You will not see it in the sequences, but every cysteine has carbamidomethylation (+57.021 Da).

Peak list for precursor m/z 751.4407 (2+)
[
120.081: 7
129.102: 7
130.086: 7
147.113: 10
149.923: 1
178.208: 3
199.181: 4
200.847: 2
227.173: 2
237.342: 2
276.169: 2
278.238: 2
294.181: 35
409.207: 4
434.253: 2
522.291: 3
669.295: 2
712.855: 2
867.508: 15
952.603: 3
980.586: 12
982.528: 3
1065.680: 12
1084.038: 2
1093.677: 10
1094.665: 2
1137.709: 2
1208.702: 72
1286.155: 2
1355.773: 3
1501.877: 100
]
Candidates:
1. IILRGENAILDFK | 50%
2. IILRGENALLDFK | 50%
The sequence fits with Ile and with Leu.
Neutral mass: 1500.867 Da
Assigned peaks (first sequence): 120.08: imm(F); 129.10: y1-H2O; 130.09: y1-NH3; 147.11: y1; 199.18: a2; 227.17: b2; 276.17: y2-H2O; 294.18: y2; 409.21: y3; 434.25: b8++; 522.29: y4; 867.51: b8; 980.59: b9; 1065.68: a10; 1093.68: b10; 1208.70: b11; 1355.77: b12; 1501.88: p

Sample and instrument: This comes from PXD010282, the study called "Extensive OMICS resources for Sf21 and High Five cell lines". Species listed for the study: Spodoptera frugiperda and Trichoplusia ni. Experimental condition: strain: High Five; material: cells; extract: tryptic peptides, high pH reversed-phase prefractionated; method: MaxQuant Andromeda peak list, HCD FTMS. Cleaved with trypsin. Where isotope peaks gave a fragment's charge, it was converted to its singly charged m/z.